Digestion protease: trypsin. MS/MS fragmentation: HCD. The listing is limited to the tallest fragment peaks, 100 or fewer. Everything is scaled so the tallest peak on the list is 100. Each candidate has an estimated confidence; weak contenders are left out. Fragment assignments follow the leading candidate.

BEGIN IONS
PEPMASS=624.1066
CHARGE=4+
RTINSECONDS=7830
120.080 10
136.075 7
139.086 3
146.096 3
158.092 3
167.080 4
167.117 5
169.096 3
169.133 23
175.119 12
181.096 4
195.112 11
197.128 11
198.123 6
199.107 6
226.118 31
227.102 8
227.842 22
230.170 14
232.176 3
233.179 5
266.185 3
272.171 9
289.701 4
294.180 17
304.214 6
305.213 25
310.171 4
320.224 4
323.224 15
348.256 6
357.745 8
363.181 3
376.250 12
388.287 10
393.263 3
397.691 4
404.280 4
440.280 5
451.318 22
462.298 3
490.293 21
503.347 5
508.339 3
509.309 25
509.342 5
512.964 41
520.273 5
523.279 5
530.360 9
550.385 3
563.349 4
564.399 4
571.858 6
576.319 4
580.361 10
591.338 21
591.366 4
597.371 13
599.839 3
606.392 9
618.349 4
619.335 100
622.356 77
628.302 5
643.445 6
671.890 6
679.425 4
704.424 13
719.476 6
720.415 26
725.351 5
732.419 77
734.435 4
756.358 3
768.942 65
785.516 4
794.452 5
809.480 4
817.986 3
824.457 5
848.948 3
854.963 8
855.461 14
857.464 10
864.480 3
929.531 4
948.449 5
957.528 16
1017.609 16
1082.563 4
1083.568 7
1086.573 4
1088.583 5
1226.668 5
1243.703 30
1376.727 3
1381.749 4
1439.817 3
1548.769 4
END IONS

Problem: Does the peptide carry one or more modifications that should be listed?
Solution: Yes. To report: a TMTpro tag on the N-terminus and a TMTpro tag on K17.

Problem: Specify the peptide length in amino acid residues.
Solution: A total of 18 residues.

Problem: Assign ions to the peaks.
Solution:
m/z 175.12: y1 +R
m/z 304.21: y2^2 +K[TMTpro]
m/z 1017.61: y7
m/z 509.31: y7^2
m/z 1243.70: y9 +PE
m/z 622.36: y9^2
m/z 671.89: y10^2 +V
m/z 1439.82: y11 +P
m/z 720.42: y11^2
m/z 768.94: y12^2 +P
m/z 512.96: y12^3
m/z 376.25: b1 +[TMTpro]-A
m/z 490.29: b2 +N
m/z 619.34: b3 +E
m/z 732.42: b4 +L
m/z 957.53: b6 +PQ
m/z 158.09: y1-NH3
m/z 1226.67: y9-NH3
m/z 824.46: y13-NH3^2
m/z 929.53: y15-NH3^2
m/z 348.26: a1
m/z 462.30: a2
m/z 591.34: a3
m/z 704.42: a4
m/z 167.12: int. PP-CO
m/z 169.10: int. PA
m/z 169.13: int. PV-CO
m/z 195.11: int. PP
m/z 197.13: int. PV
m/z 198.12: int. PQ-CO
m/z 199.11: int. PE-CO
m/z 226.12: int. PQ
m/z 227.10: int. PE
m/z 294.18: int. PPV
m/z 520.27: int. PPVPE
m/z 305.21: tag ion

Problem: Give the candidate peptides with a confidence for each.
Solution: {"[TMTpro]-ANELPQPPVPEPANAGK[TMTpro]R": "99%"}

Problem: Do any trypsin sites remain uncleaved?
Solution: Total missed: 1 (after K17).

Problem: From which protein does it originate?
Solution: General transcription factor II-I (GTF2I, P78347), residues 327 to 344.